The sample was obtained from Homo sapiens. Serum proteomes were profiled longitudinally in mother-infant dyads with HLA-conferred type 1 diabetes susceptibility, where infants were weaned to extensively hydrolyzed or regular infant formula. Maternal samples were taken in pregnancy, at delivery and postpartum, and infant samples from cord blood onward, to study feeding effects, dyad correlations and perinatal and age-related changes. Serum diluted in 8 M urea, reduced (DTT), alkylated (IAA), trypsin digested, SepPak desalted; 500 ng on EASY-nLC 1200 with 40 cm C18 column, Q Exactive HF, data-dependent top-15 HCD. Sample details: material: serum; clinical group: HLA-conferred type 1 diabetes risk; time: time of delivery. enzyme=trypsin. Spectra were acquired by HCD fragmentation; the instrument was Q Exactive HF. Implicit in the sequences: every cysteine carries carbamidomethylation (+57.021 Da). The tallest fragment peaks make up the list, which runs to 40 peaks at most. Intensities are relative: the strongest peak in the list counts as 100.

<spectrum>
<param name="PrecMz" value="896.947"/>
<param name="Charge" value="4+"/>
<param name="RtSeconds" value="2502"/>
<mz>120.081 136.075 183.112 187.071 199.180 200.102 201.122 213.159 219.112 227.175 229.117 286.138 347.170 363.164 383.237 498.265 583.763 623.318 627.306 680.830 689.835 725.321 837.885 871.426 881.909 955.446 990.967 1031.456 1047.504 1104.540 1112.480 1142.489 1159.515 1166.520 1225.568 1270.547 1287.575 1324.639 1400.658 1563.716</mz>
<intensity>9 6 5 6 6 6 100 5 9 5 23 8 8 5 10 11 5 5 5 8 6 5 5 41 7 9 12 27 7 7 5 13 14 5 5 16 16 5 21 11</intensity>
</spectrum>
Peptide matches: {"DLGEENFK(+162.05)ALVLIAFAQYLQQCPFEDHVK": "85%"}
Modifications: a hexose on K8 | Molecular formula: C163H246N38O51S | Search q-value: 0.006 | Source protein: Albumin (ALB, P02768) | Position in protein: 37-65 | Measured neutral mass: 3583.759 Da
Ions assigned:
- 120.08: imm F
- 136.08: imm Y
- 187.07: int(GE)
- 199.18: int(LI-CO)
- 200.10: int(AQ)
- 201.12: a2
- 213.16: int(LV)
- 219.11: int(AF)
- 227.18: int(LI)
- 229.12: b2
- 286.14: b3
- 347.17: int(FAQ)
- 363.16: int(AQY)
- 383.24: y3
- 498.27: y4
- 583.76: b9²⁺
- 627.31: y5
- 680.83: b11-H2O²⁺
- 689.84: b11²⁺
- 725.32: int(PFEDHV)
- 837.89: y13-NH3²⁺
- 871.43: y7
- 881.91: y14²⁺
- 955.45: y15²⁺
- 990.97: y16²⁺
- 1031.46: y8
- 1047.50: y17²⁺
- 1142.49: y9-NH3
- 1159.52: y9
- 1166.52: b9
- 1270.55: y10-NH3
- 1287.58: y10
- 1400.66: y11
- 1563.72: y12